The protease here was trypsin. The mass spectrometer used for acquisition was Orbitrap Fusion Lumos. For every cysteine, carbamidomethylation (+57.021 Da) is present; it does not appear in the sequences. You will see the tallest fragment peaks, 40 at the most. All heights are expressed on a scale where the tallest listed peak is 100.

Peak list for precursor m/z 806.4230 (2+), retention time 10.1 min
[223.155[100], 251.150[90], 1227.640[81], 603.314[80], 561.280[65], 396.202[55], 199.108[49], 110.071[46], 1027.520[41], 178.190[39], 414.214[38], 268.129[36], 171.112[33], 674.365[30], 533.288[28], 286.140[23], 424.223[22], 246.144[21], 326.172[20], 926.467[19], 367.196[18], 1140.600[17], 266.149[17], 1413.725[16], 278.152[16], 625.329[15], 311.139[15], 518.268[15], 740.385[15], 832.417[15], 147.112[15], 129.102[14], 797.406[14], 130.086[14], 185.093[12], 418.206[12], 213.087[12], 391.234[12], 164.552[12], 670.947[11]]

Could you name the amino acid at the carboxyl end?
Lysine (K)

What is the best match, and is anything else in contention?
TPSVSLTSVHPDLMK
Confidence: secure

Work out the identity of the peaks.
  110.071 H immonium
  129.102 y1-H2O
  130.086 y1-NH3
  147.112 y1
  171.112 a2
  185.093 PS internal
  199.108 b2
  213.087 PD internal
  268.129 b3-H2O
  278.152 y2
  286.140 b3
  326.172 PDL internal
  367.196 b4-H2O
  391.234 y3
  603.314 y5
  740.385 y6
  797.406 precursor-H2O 2+
  926.467 y8
  1027.520 y9
  1140.600 y10
  1227.640 y11
  1413.725 y13

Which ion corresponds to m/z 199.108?
m/z 199.108 is identified as b2, representing the first 2 residues (TP), charge 1+.

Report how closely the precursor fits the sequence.
The deviation from the calculated m/z of 806.4242 is -1.5 ppm.

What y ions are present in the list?
y1, y2, y3, y5, y6, y8, y9, y10, y11 and y13.

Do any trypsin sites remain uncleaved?
No.